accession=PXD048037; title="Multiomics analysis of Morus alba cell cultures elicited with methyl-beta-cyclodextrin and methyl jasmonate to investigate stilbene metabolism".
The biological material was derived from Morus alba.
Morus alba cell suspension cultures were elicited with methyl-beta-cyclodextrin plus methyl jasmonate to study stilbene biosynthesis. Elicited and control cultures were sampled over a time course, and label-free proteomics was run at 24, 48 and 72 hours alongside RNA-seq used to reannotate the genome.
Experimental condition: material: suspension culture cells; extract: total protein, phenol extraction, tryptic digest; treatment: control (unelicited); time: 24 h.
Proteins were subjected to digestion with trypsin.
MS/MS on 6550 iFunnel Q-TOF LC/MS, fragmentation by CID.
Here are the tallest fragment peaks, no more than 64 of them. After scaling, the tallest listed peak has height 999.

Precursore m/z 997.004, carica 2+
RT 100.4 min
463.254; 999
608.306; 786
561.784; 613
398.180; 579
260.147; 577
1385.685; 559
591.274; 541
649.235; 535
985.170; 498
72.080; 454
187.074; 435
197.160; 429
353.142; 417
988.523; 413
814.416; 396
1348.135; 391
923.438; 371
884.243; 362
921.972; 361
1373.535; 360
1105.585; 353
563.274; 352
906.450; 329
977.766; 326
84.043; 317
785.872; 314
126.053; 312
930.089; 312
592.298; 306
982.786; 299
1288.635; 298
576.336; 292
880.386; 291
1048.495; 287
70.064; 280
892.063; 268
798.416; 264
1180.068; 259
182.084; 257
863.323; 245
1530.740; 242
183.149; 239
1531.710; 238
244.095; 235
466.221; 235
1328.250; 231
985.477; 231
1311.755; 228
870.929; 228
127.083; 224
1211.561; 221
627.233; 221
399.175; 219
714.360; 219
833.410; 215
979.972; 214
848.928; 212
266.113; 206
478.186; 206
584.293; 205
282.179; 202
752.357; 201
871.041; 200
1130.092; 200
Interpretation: GPENPIPQNWFHLPIAY, probability 99%
Mods: none | Chemical formula: C96H133N23O24 | Intensity explained: 33% | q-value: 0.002 | From protein: Fumarylacetoacetase (L484_013629, W9QM42) | Protein positions: 155-171 | Cleavage: one end was not made by the enzyme
Fragment ions:
463.254; 999 [y4]
608.306; 786 [b6]
561.784; 613 [?]
398.180; 579 [?]
260.147; 577 [?]
1385.685; 559 [y11]
591.274; 541 [b6-17]
649.235; 535 [?]
985.170; 498 [?]
72.080; 454 [?]
187.074; 435 [?]
197.160; 429 [?]
353.142; 417 [?]
988.523; 413 [?]
814.416; 396 [b14^2]
1348.135; 391 [?]
923.438; 371 [?]
884.243; 362 [?]
921.972; 361 [?]
1373.535; 360 [?]
1105.585; 353 [?]
563.274; 352 [?]
906.450; 329 [b16^2]
977.766; 326 [?]
84.043; 317 [imm E-18]
785.872; 314 [?]
126.053; 312 [?]
930.089; 312 [?]
592.298; 306 [?]
982.786; 299 [?]
1288.635; 298 [y10]
576.336; 292 [y5]
880.386; 291 [?]
1048.495; 287 [?]
70.064; 280 [imm P]
892.063; 268 [?]
798.416; 264 [y13^2]
1180.068; 259 [?]
182.084; 257 [y1]
863.323; 245 [?]
1530.740; 242 [b13]
183.149; 239 [?]
1531.710; 238 [?]
244.095; 235 [?]
466.221; 235 [?]
1328.250; 231 [?]
985.477; 231 [?]
1311.755; 228 [?]
870.929; 228 [b15^2]
127.083; 224 [a2]
1211.561; 221 [?]
627.233; 221 [?]
399.175; 219 [?]
714.360; 219 [?]
833.410; 215 [b8]
979.972; 214 [?]
848.928; 212 [?]
266.113; 206 [b3-18]
478.186; 206 [b5-17]
584.293; 205 [internal WFHL]
282.179; 202 [internal PIA]
752.357; 201 [?]
871.041; 200 [?]
1130.092; 200 [?]